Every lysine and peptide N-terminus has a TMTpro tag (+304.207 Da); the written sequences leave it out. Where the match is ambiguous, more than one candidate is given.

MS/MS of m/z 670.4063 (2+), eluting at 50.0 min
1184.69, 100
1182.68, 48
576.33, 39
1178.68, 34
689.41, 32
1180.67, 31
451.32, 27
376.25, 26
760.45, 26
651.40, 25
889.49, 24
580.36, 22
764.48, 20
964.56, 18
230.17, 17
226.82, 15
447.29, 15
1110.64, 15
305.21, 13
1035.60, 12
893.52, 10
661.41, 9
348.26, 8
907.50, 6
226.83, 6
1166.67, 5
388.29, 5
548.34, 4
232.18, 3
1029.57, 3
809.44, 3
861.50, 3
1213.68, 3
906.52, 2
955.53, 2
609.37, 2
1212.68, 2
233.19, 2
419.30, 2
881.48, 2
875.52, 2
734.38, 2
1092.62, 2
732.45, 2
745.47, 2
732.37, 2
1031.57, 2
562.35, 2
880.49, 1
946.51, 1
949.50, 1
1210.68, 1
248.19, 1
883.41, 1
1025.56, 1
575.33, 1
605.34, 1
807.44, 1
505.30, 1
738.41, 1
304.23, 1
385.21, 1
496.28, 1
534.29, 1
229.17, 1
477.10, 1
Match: AAELAEK 0.99
Modifications: only the fixed ones
Monoisotopic mass: 1338.8004 Da
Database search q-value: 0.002
Precursor neutral mass: 1338.798 Da
Stretches of unproven order: none
Peak labels:
- 451.32: y1 +K
- 580.36: y2 +E
- 651.40: y3 +A
- 764.48: y4 +L
- 893.52: y5 +E
- 964.56: y6 +A
- 376.25: b1 +A
- 447.29: b2 +A
- 576.33: b3 +E
- 689.41: b4 +L
- 760.45: b5 +A
- 889.49: b6 +E
- 562.35: y2-H2O
- 875.52: y5-H2O
- 348.26: a1
- 419.30: a2
- 548.34: a3
- 861.50: a6
- 661.41: parent-H2O^2
- 385.21: internal AELA
- 305.21: tag ion

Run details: Protease: trypsin. Measurements were performed with Orbitrap Fusion Lumos as the instrument.